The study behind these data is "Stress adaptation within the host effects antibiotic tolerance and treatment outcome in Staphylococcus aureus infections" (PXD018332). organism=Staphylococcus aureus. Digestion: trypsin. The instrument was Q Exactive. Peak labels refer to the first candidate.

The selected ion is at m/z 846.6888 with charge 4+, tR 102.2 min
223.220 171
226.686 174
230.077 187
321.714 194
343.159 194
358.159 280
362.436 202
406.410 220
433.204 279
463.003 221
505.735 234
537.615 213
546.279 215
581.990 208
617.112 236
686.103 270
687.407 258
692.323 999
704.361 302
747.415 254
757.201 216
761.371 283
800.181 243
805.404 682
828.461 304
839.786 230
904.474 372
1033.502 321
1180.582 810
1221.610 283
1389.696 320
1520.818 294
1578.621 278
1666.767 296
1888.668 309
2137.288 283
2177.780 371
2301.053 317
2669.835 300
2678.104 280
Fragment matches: 230.077: internal-GDG, 343.159: internal-DLGG, 433.204: y(4), 687.407: b(6), 692.323: y(7), 805.404: y(8), 904.474: y(9), 1180.582: y(11), 1221.610: b(12), 1389.696: b(14)-H2O
Putative peptide: VLVFDLGGGTFDVSILELGDGVFEVLSTAGDNK (good)
PTMs: none
Elemental formula: C153H239N35O51
Calculated monoisotopic mass: 3382.7184 Da
Error: +2.3 ppm
Backbone bonds with an ion: 7 of 32
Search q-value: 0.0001
Observed mass: 3382.726 Da
Order not shown by the fragments: V1-L6, G7-D12, V13-V22, F23-E24, S27-A29, G30-K33